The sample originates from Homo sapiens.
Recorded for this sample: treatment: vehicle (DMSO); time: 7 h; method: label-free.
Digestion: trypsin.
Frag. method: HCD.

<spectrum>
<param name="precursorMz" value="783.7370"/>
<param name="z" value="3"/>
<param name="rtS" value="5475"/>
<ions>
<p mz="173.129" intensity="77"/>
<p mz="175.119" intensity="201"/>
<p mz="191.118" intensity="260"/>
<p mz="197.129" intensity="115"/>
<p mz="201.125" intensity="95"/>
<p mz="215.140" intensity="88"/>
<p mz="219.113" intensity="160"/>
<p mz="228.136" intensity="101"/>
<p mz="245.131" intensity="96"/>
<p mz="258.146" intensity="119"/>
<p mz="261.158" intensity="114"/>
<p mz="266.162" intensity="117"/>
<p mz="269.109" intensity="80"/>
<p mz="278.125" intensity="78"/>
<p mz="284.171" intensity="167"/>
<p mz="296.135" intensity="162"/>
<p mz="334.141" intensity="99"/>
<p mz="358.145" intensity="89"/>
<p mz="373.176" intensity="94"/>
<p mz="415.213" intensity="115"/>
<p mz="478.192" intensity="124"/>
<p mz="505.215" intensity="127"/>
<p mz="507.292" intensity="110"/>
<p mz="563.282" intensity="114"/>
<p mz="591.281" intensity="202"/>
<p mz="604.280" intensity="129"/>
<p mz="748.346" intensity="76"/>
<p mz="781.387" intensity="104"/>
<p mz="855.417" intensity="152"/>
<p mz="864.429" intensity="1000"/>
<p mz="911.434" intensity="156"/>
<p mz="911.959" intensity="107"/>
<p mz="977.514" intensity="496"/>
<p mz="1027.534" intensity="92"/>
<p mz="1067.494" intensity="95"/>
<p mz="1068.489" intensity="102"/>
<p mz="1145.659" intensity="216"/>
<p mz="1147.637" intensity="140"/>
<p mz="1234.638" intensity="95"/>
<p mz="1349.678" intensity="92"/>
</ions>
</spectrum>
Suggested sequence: TGHGGPQFVADHPFLFLIMHK
Certainty: good, 90%
PTMs: none
Theoretical neutral mass: 2348.1888 Da
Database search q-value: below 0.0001
Taxon: Homo sapiens
Order taken from the database: T1-H3, G4-D11, P13-L15, F16-I18, H20-K21
Peak labels: 1145.659 y9 | 284.171 y2 | 296.135 b3 | 266.162 y2-H2O | 415.213 y3 | 781.387 b15++ | 1068.489 b11 13C | 1067.494 b11 | 1027.534 y18++ | 278.125 b3-H2O
Further peaks fit a co-eluting peptide: AFDSGIIPMEFVNK (2+, m/z 784.40): 219.113 b2 | 261.158 y2 | 334.141 b3 | 478.192 b5 | 507.292 y4 | 591.281 b6 | 864.429 y7 | 977.514 y8 | 1349.678 y12